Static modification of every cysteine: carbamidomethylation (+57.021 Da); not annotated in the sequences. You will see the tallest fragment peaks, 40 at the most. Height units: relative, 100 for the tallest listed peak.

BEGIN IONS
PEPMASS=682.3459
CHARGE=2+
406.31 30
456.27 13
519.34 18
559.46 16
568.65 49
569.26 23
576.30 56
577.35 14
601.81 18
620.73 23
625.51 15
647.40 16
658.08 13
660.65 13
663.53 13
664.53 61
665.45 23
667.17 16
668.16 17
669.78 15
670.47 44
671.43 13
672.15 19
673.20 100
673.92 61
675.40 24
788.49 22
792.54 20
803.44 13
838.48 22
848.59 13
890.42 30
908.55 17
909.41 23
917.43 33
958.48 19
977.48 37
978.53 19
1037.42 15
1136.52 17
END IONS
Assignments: 406.31 -> y(3) +MQK, 519.34 -> y(4) +L, 576.30 -> y(5) +G, 675.40 -> y(6) +V, 803.44 -> y(7) +Q, 890.42 -> y(8) +S, 977.48 -> y(9) +S, 568.65 -> y(11)++ +SA, 788.49 -> b(8), 958.48 -> b(10) +GL, 456.27 -> b(5)-H2O, 673.20 -> prec-H2O++, 577.35 -> y(5) isotope, 978.53 -> y(9) isotope
Candidates:
  LDSASSQVGLMQK, probability 99%
Mods: none; Elemental formula: C56H98N16O21S; Calculated mass: 1362.6813 Da; Share of listed intensity explained: 43%; Cleavages seen: 8 of 12; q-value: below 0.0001; Order not shown by the fragments: L1-D2, S3-A4, M11-K13

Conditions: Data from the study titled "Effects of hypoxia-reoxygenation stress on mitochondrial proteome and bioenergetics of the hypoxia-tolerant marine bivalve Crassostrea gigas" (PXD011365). Sample source (organism): Magallana gigas. Conditions of this sample: material: gill mitochondria; extract: phosphoprotein-enriched mitochondrial proteins. Proteins were digested with trypsin. Fragment m/z values are accurate only to about 0.5.